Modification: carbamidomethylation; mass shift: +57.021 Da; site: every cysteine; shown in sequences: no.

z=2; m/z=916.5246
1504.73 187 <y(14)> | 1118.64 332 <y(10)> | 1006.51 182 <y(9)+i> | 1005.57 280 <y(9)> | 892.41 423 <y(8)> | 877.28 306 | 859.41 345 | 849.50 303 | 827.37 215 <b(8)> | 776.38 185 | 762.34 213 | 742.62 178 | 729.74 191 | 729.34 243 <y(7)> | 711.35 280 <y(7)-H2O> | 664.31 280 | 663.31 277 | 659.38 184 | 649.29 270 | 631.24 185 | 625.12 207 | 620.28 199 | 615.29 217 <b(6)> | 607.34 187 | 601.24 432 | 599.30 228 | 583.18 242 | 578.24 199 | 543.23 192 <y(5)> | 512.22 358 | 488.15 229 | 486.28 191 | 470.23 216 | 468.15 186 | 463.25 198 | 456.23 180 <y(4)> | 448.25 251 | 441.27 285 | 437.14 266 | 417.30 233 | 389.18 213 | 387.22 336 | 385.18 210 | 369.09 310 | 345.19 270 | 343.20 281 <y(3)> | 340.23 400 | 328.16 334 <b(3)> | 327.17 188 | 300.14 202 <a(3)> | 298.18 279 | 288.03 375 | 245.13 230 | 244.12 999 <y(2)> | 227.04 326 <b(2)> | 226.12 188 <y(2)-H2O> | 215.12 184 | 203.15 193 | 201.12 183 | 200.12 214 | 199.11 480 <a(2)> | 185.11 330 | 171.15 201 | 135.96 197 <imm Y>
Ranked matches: {"ILTTADVILYADSLVPK": "99%"}
Error: +0.2 ppm
Intensity explained: 34%
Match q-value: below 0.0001
Species: Trichodesmium erythraeum
Precursor neutral mass: 1831.035 Da
Stretches of unproven order: T4-D6, A11-D12, P16-K17

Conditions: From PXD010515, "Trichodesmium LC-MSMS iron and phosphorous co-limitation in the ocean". The analysed material came from Trichodesmium erythraeum IMS101. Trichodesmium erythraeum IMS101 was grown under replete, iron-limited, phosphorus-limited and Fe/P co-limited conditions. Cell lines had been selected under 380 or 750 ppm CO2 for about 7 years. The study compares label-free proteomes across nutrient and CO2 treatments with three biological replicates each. The sample: strain: IMS101. Cleaved with trypsin. Analysis was carried out on Orbitrap Fusion. Fragment m/z values are accurate only to about 0.5.